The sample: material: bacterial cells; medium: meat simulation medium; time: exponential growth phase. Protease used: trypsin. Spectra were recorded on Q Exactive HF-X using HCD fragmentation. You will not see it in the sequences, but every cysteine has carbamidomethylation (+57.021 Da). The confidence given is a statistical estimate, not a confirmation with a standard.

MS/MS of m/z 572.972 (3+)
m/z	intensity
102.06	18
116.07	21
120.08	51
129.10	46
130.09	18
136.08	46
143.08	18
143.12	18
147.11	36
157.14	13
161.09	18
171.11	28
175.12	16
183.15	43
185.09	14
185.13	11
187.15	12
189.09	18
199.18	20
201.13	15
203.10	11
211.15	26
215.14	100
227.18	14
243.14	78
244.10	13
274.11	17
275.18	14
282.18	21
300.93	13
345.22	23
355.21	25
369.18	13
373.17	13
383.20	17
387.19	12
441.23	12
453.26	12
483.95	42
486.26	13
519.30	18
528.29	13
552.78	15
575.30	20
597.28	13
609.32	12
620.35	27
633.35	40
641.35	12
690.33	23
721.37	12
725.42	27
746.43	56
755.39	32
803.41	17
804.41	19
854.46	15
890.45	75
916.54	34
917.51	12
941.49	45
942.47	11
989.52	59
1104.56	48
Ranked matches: {"LEVGDTIVSLDGHSFK": "90%"}
Modifications: none; Elemental formula: C76H121N19O26; Intensity explained: 36%; Bond coverage: 7 of 15; Protein: endopeptidase La (RAK27_16835, A0AAW9K6K3); Position in protein: 147-162
Annotated peaks: [(147.11, "y1"), (575.30, "y5"), (690.33, "y6"), (803.41, "y7"), (890.45, "y8"), (989.52, "y9"), (243.14, "b2"), (129.10, "y1-H2O"), (130.09, "y1-NH3"), (486.26, "y9-H2O++"), (215.14, "a2"), (274.11, "internal GDT"), (387.19, "internal GDTI"), (102.06, "E immonium"), (120.08, "F immonium")]